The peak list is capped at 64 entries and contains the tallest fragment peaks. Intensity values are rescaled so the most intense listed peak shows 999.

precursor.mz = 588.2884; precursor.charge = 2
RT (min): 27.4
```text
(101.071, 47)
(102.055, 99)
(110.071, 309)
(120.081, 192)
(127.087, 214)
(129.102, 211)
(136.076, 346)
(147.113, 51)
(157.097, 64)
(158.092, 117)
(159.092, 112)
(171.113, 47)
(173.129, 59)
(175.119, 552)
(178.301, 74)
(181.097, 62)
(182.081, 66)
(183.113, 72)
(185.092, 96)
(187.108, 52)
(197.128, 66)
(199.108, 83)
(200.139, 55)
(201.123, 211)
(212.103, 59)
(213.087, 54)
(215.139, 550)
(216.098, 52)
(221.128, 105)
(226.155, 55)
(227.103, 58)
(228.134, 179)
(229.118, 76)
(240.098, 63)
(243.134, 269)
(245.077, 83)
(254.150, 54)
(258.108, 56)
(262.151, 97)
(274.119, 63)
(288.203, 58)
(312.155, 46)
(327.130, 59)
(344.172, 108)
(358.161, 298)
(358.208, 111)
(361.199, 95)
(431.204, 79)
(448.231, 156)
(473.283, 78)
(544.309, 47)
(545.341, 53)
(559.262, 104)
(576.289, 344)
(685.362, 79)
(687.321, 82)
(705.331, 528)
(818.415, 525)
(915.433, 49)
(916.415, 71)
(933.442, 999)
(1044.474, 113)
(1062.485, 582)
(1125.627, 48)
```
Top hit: IEDIEQSWR - 99%
Modified residues: none; Theoretical neutral mass: 1174.5619 Da; Mass error: +0.3 ppm; Bond coverage: 8 of 8; Protein match: ATP synthase subunit b (O3P69_016111, A0AAW0TA60); Taxon: Scylla paramamosain; Precursor neutral mass: 1174.562 Da
Explained peaks: 933.44 = y7; 1062.49 = y8; 175.12 = y1; 215.14 = a2; 705.33 = y5; 818.42 = y6; 576.29 = y4; 358.16 = b3; 243.13 = b2; 201.12 = int. DI-CO; 448.23 = y3; 158.09 = y1-NH3; 1044.47 = y8-H2O; 159.09 = W immonium; 344.17 = y2-NH3; 559.26 = y4-NH3; 102.06 = E immonium; 361.20 = y2; 245.08 = int. ED; 687.32 = y5-H2O; 431.20 = y3-NH3; 229.12 = int. DI; 916.42 = y7-NH3; 274.12 = int. SW; 240.10 = int. EQ-H2O; 258.11 = int. EQ; 216.10 = int. QS; 915.43 = y7-H2O; 101.07 = Q immonium

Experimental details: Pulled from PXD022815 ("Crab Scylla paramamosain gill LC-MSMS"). Source organism: Scylla paramamosain. Digestion was done with trypsin. Instrument: Orbitrap Fusion Lumos; fragmentation: HCD.